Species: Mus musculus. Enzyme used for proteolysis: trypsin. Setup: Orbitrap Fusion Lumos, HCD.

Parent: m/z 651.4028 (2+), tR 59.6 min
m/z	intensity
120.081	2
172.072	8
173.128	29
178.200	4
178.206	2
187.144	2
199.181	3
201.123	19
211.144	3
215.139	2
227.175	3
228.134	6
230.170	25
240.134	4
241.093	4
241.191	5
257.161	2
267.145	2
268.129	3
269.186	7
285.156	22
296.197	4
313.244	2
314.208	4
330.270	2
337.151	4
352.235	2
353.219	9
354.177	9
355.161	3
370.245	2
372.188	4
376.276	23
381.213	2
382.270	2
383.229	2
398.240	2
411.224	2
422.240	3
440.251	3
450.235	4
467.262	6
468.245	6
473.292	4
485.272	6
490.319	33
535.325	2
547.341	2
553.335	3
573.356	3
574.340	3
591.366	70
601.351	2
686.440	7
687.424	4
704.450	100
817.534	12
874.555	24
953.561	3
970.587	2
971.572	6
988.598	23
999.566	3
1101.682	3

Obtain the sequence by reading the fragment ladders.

The neutral mass of the precursor (m/z 651.4028, 2+) is 1300.791 Da.

y-ion series, C-terminus onward, starting at 19.018 (water plus a proton):
y1 376.276: +357.258 = K(+229.16)
y2 490.319: +114.043 = N
y3 591.366: +101.047 = T
y4 704.450: +113.084 = L/I
y5 817.534: +113.084 = L/I
y6 874.555: +57.021 = G
y7 988.598: +114.043 = N
y8 1101.682: +113.084 = L/I
Delta (MH+ - last y): 200.12 = a gap, perhaps L/I + S, or T + V

The b ladder begins at 1.007 (a proton) and is read from the N-terminus:
b2 201.123: +200.116 = a gap, perhaps L/I + S, or T + V
b3 314.208: +113.085 = L/I
b5 485.272: +171.064 = a gap, perhaps G + N

Sequence with mass gaps: [200.116 Da]LNGLLTNK(tmt). L is written for L/I.

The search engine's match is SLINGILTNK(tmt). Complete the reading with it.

200.116: SL, 200.116 by calculation
Whole peptide: calculated 1300.792 Da, measured 1300.791.

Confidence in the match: confident, 99%
Assigned peaks:
704.450: y4
591.366: y3
490.319: y2
173.128: a2
230.170: cleaved tag
874.555: y6
988.598: y7
376.276: y1
285.156: ING internal
201.123: b2
817.534: y5
172.072: NG internal
686.440: y4-H2O
468.245: b5-NH3
971.572: y7-NH3
485.272: b5
228.134: IN internal
467.262: b5-H2O
687.424: y4-NH3
473.292: y2-NH3
314.208: b3
296.197: b3-H2O
227.175: LI internal
199.181: LI-CO internal
573.356: y3-H2O
574.340: y3-NH3
1101.682: y8
215.139: LT internal
411.224: b4-NH3
187.144: LT-CO internal
398.240: LING internal
970.587: y7-H2O